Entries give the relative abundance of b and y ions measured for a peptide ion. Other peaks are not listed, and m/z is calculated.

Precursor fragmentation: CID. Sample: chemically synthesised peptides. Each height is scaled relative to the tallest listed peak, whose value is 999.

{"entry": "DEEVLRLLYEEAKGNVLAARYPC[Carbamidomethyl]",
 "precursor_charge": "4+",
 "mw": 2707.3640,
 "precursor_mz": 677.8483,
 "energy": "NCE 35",
 "peaks": [[929.981,999,"b16^2"],[737.340,480,"y6"],[880.447,210,"b15^2"],[986.523,150,"b17^2"],[666.303,130,"y5"],[870.922,100,"y15^2"],[822.105,90,"y21^3"],[369.174,60,"y6^2"],[439.165,60,"y3"],[620.323,60,"b16^3"],[595.266,50,"y4"],[658.018,50,"b17^3"],[746.068,40,"y19^3"],[789.391,40,"y14^2"],[968.541,40,"b8"],[440.568,30,"y12^3"],[484.774,30,"b8^2"],[566.306,30,"b9^2"],[587.300,30,"b15^3"],[660.348,30,"y12^2"],[850.424,30,"y7"],[1022.042,30,"b18^2"],[276.101,20,"y2"],[425.716,20,"y7^2"],[681.697,20,"b18^3"],[705.376,20,"b19^3"],[724.869,20,"y13^2"],[779.091,20,"y20^3"],[823.425,20,"b14^2"],[855.457,20,"b7"],[927.464,20,"y16^2"],[1131.604,20,"b9"],[580.951,10,"y15^3"],[624.830,10,"y11^2"],[695.348,10,"b11^2"],[708.374,10,"y18^3"],[742.373,10,"b6"],[794.914,10,"b13^2"],[844.115,10,"b22^3"],[1260.647,10,"b10"],[1460.727,10,"b12"]]}

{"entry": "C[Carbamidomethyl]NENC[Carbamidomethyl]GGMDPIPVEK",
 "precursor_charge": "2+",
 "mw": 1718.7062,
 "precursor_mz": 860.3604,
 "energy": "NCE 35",
 "peaks": [[472.277,999,"y4"],[1248.444,719,"b11"],[682.413,420,"y6"],[797.440,330,"y7"],[1038.307,300,"b9"],[1042.524,190,"y10"],[1202.554,120,"y11"],[1316.597,100,"y12"],[923.280,80,"b8"],[1444.565,80,"b13"],[985.502,70,"y9"],[1445.640,70,"y13"],[1573.608,70,"b14"],[518.166,60,"b4"],[678.197,50,"b5"],[928.481,50,"y8"],[276.155,40,"y2"],[404.123,40,"b3"],[735.219,40,"b6"],[780.345,40,"y14^2"],[792.240,40,"b7"],[375.224,30,"y3"],[658.802,30,"y12^2"],[275.081,20,"b2"],[585.361,20,"y5"],[723.324,20,"y13^2"],[1345.497,10,"b12"]]}

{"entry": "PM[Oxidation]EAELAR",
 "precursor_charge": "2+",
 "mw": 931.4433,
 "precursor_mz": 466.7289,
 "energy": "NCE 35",
 "peaks": [[688.362,999,"y6"],[559.320,360,"y5"],[245.095,340,"b2"],[359.240,230,"y3"],[374.138,190,"b3"],[835.398,190,"y7"],[418.203,160,"y7^2"],[445.175,160,"b4"],[488.283,160,"y4"],[246.156,110,"y2"],[175.119,90,"y1"],[574.218,80,"b5"],[687.302,50,"b6"],[758.339,30,"b7"]]}